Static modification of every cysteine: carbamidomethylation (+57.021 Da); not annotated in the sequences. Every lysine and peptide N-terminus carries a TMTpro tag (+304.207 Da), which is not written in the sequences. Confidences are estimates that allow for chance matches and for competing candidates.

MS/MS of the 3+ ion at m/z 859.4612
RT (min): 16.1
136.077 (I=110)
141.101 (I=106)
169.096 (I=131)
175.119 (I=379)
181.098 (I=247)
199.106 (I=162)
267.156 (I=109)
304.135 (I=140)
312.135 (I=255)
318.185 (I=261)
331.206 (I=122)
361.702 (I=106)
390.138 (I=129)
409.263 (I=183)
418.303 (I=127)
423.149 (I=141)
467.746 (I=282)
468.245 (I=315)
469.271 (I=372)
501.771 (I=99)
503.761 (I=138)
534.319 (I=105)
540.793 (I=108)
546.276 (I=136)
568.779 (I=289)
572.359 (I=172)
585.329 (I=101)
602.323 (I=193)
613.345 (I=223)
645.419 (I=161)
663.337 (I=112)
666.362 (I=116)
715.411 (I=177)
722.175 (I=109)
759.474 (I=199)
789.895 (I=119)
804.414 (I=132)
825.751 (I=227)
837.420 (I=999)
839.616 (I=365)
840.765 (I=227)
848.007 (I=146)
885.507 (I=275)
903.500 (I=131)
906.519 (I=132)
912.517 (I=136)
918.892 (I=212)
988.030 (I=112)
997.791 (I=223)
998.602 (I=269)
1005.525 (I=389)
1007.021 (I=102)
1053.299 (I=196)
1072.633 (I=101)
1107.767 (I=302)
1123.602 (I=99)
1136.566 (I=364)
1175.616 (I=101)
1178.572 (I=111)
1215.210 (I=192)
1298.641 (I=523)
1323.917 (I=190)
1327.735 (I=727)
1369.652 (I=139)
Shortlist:
* TQTSDPAMLPTMIGLLAEAGVR - 99%
Modified residues: only the fixed ones; Formula: C105[13C]7H191N27[15N]2O35S2; Monoisotopic mass: 2575.3674 Da; From protein: D-3-phosphoglycerate dehydrogenase (PHGDH, O43175); Location: 470-491; Neutral mass: 2575.362 Da
Labelled peaks:
175.12 y1
331.21 y3
534.32 b2
602.32 y6
715.41 y7
837.42 b5
885.51 y9
998.60 y10
1005.53 b7
1136.57 b8
1327.74 y13

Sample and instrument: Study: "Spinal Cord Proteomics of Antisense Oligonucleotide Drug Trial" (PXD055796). Sample from Homo sapiens. The sample: run type: fraction series; material: spinal cord tissue; extract: high-pH reversed-phase peptide fraction; fraction: 24. Proteins were cut into peptides with trypsin. Setup: Orbitrap Astral, HCD.